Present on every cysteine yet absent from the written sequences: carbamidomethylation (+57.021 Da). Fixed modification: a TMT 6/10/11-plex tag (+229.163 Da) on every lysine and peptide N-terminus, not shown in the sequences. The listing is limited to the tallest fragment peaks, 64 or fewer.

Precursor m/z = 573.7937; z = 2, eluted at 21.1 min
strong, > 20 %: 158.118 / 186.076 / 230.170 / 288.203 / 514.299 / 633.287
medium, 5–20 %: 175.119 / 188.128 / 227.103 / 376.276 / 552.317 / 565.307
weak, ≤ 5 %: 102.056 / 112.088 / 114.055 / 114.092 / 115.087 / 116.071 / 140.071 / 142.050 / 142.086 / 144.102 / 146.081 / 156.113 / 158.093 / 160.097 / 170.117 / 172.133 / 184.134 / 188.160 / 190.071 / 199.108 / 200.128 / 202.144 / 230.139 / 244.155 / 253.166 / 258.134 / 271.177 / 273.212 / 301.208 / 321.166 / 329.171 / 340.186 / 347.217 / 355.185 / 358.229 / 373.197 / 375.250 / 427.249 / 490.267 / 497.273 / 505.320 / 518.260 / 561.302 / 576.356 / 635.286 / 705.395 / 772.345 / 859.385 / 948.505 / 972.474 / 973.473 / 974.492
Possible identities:
1. AGCDPELR, very high, 98%
PTMs: only the fixed ones; Chemical formula: C44[13C]4H80N13[15N]O16S; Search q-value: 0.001; Protein: NF-kappa-B inhibitor alpha (Nfkbia, Q9Z1E3); Position in protein: 133-140; Organism: Mus musculus; Measured neutral mass: 1145.573 Da
Identified fragments: 102.056 immonium E | 112.088 immonium R-17 | 158.093 y1-17 | 175.119 y1 | 230.170 intact tag | 271.177 y2-17 | 273.212 a1 | 288.203 y2 | 301.208 b1 | 340.186 internal-PEL | 358.229 b2 | 490.267 a3 | 497.273 y4-17 | 514.299 y4 | 518.260 b3 | 633.287 b4 | 859.385 b6 | 972.474 b7 | 973.473 b7 M+1

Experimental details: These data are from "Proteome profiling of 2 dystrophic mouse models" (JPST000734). The sample analysed here came from Mus musculus. The sample: strain: C57BL/6 background; material: tibialis anterior muscle; health: mixed: healthy and Duchenne muscular dystrophy models; time: 80 weeks of age; multiplexed genotypes: wild type, mdx, mdx52 (3 mice each); fraction: IEF fraction 34. Peptides were produced with trypsin as the protease. The spectra come from Q Exactive, and fragmentation was by HCD.